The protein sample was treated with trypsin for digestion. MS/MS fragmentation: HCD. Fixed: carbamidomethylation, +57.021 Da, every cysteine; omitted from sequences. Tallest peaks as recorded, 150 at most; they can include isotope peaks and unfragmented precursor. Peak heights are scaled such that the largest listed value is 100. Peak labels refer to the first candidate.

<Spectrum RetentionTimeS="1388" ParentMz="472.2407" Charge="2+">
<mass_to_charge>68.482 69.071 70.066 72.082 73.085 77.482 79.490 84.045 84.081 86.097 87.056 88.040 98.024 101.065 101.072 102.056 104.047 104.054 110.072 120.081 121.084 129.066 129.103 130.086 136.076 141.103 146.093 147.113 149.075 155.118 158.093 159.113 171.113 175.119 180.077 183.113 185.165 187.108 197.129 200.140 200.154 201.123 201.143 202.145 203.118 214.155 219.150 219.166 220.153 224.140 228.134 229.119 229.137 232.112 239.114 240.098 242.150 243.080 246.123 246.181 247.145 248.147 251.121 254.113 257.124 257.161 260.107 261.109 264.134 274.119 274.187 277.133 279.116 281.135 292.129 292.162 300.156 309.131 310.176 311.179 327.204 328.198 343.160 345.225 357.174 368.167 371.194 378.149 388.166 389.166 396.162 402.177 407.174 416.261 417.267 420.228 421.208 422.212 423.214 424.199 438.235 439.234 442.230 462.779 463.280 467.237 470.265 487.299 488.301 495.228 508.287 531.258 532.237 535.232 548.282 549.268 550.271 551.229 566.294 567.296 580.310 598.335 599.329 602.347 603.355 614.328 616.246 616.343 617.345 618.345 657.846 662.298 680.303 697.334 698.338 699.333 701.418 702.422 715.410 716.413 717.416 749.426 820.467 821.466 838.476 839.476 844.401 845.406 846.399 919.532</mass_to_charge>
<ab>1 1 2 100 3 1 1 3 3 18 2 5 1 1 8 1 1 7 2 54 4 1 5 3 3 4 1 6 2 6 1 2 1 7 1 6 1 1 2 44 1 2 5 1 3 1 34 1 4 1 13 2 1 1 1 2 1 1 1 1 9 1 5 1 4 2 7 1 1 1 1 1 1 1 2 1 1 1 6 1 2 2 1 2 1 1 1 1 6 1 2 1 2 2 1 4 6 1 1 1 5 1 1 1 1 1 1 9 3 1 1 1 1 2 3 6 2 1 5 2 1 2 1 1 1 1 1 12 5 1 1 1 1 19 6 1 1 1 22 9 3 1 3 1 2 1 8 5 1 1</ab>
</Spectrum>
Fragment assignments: 147.113 -> y1 +K, 310.176 -> y2 +Y, 438.235 -> y3 +Q, 566.294 -> y4 +Q, 697.334 -> y5 +M, 844.401 -> y6 +F, 247.145 -> b2 +VF, 129.103 -> y1-H2O, 130.086 -> y1-NH3, 420.228 -> y3-H2O, 421.208 -> y3-NH3, 548.282 -> y4-H2O, 549.268 -> y4-NH3, 680.303 -> y5-NH3, 219.150 -> a2, 232.112 -> int(MQ-CO), 251.121 -> int(FM-CO), 257.124 -> int(QQ), 260.107 -> int(MQ), 264.134 -> int(QY-CO), 279.116 -> int(FM), 292.129 -> int(QY), 388.166 -> int(MQQ), 407.174 -> int(FMQ), 535.232 -> int(FMQQ), 551.229 -> int(MQQY), 72.082 -> imm. V, 84.045 -> imm. Q-NH3, 84.081 -> imm. K-NH3, 101.072 -> imm. Q, 104.054 -> imm. M, 120.081 -> imm. F, 136.076 -> imm. Y, 73.085 -> imm. V iso1, 121.084 -> imm. F iso1, 220.153 -> a2 iso1, 248.147 -> b2 iso1, 261.109 -> int(MQ) iso1, 311.179 -> y2 iso1, 389.166 -> int(MQQ) iso1, 422.212 -> y3-NH3 iso1, 423.214 -> y3-NH3 iso2, 550.271 -> y4-NH3 iso1, 567.296 -> y4 iso1, 698.338 -> y5 iso1, 845.406 -> y6 iso1
Peptide: VFMQQYK
Confidence: 99%
Chemical formula: C44H66N10O11S | Backbone bonds with an ion: 6 of 6